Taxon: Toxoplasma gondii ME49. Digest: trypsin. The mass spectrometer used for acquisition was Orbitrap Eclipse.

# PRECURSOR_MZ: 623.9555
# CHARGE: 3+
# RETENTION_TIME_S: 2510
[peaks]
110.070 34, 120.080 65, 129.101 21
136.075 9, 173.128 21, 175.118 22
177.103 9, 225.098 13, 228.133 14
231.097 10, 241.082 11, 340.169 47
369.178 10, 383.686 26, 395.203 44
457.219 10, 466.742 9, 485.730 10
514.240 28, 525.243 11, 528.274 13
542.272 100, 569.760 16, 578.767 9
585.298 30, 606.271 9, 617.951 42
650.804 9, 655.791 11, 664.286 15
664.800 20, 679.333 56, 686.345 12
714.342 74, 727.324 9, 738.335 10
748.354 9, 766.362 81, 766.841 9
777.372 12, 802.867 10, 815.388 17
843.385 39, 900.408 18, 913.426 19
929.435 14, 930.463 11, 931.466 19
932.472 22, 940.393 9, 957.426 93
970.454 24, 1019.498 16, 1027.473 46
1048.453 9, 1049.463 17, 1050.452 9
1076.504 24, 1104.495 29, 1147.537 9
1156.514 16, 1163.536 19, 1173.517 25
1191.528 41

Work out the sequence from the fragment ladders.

Since the precursor at m/z 623.9555 has charge 3+, its neutral mass is 1868.845 Da.

y ladder, starting at 19.018 for water plus a proton, read from the C-terminus:
y1 175.118: +156.100 = R
y3 395.203: +220.085 = possibly G + Y (order not shown)
y4 542.272: +147.069 = F
y5 679.333: +137.061 = H
y6 766.362: +87.029 = S
y7 913.426: +147.064 = F
y8 970.454: +57.028 = G
y9 1027.473: +57.019 = G
y10 1156.514: +129.041 = E
Intact peptide (MH+) less the final y ion: 713.34 = residues left unassigned

b ladder (N-terminus first), start = proton (1.007):
b? 528.274: +527.267 = residues left unassigned
b? 585.298: +57.024 = G
b? 714.342: +129.044 = E
b? 843.385: +129.043 = E
b? 900.408: +57.023 = G
b? 957.426: +57.018 = G
b? 1104.495: +147.069 = F
b? 1191.528: +87.033 = S

Sequence with mass gaps: {527.267}GEEGGFSHF{220.085}R.

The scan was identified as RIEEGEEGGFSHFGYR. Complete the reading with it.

- RIEE: calculated 527.270, observed 527.267
- GY: calculated 220.085, observed 220.085
The whole peptide comes to 1868.844 Da, against 1868.845 measured.

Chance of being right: 99%
Assignments: 175.118 y1; 395.203 y3; 542.272 y4; 679.333 y5; 340.169 y5++; 766.362 y6; 383.686 y6++; 913.426 y7; 457.219 y7++; 970.454 y8; 485.730 y8++; 1027.473 y9; 514.240 y9++; 1156.514 y10; 578.767 y10++; 528.274 b4; 585.298 b5; 714.342 b6; 843.385 b7; 900.408 b8; 957.426 b9; 1104.495 b10; 1191.528 b11; 664.800 b12++; 738.335 b13++; 766.841 b14++; 525.243 y4-NH3; 748.354 y6-H2O; 569.760 y10-H2O++; 940.393 b9-NH3; 1173.517 b11-H2O; 655.791 b12-H2O++; 686.345 a6; 815.388 a7; 929.435 a9; 1076.504 a10; 1163.536 a11; 617.951 precursor-H2O+++; 225.098 internal-SH; 110.070 imm(H); 120.080 imm(F); 136.075 imm(Y)